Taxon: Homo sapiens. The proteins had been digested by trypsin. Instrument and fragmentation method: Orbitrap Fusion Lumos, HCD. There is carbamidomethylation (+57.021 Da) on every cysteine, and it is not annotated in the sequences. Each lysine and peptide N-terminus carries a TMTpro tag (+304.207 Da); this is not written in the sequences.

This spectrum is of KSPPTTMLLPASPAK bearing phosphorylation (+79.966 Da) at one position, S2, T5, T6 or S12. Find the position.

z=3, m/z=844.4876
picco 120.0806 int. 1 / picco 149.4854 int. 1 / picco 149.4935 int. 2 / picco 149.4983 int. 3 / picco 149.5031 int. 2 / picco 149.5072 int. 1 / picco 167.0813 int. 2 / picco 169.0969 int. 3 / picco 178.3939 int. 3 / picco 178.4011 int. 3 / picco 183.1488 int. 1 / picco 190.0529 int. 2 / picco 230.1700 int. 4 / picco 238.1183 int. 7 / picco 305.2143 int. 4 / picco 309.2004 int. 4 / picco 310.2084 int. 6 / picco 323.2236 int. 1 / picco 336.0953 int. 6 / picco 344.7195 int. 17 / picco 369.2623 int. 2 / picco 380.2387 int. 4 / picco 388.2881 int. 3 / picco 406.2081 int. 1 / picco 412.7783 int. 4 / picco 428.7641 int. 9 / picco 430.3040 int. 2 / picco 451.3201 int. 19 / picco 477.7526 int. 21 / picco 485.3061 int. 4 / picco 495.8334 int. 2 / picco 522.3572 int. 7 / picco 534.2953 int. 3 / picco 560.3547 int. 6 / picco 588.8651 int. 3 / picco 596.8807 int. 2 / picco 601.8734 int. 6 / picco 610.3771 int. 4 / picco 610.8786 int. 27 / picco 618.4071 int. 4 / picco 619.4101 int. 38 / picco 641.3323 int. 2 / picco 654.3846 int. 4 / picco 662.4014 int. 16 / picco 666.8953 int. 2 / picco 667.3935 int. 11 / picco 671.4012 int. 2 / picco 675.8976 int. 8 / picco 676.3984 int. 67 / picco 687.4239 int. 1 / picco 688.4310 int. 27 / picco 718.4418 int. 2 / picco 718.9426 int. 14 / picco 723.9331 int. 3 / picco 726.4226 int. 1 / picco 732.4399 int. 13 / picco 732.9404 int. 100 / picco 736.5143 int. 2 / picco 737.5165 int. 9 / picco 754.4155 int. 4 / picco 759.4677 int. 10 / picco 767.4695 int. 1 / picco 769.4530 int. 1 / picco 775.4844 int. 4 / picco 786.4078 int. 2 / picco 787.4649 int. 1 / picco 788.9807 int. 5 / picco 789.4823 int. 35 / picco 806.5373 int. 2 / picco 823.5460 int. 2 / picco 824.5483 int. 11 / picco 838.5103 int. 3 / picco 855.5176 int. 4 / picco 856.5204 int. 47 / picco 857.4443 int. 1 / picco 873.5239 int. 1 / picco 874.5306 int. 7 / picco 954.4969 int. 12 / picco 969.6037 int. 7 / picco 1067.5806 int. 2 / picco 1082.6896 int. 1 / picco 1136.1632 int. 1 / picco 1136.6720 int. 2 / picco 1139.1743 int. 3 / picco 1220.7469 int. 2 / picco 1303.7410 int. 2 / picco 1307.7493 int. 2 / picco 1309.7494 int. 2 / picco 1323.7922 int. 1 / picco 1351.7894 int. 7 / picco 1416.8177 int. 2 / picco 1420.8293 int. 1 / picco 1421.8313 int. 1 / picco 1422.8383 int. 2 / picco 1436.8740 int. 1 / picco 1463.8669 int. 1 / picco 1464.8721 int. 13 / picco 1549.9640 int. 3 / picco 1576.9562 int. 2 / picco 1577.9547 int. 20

There is a fit between b7++ at 676.3984, b8++ at 732.9404 and b9++ at 789.4823 and S12, and none between b7++ at 676.3984, b8++ at 732.9404 and b9++ at 789.4823 and T6. Take b7++ at 676.3984, b8++ at 732.9404 and b9++ at 789.4823: this evidence fits S12 and not T5. Ion(s) b7++ at 676.3984, b8++ at 732.9404 and b9++ at 789.4823: match for S12, no match for S2. With the modification at S12, the peptide reads KSPPTTMLLPAS[Phospho]PAK.

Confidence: 0.99
Labelled peaks: 169.10: int(PA); 305.21: cleaved tag; 310.21: y3++; 336.10: int(PAS[Phospho]); 344.72: y4-H3PO4++; 369.26: b1++; 380.24: y5-H3PO4++; 412.78: b2++; 428.76: y6-H3PO4++; 451.32: y1; 477.75: y6++; 485.31: y7-H3PO4++; 522.36: y2; 534.30: y7++; 560.35: b5++; 601.87: b6-H2O++; 610.88: b6++; 619.41: y3; 641.33: int(PPTTML); 667.39: b7-H2O++; 676.40: b7++; 688.43: y4-H3PO4; 723.93: b8-H2O++; 732.94: b8++; 737.52: b1; 759.47: y5-H3PO4; 786.41: y4; 789.48: b9++; 806.54: b2-H2O; 824.55: b2; 856.52: y6-H3PO4; 857.44: y5; 873.52: b11++; 954.50: y6; 969.60: y7-H3PO4; 1067.58: y7; 1082.69: y8-H3PO4; 1220.75: b6; 1323.79: a7; 1351.79: b7; 1436.87: a8; 1464.87: b8; 1549.96: a9; 1577.95: b9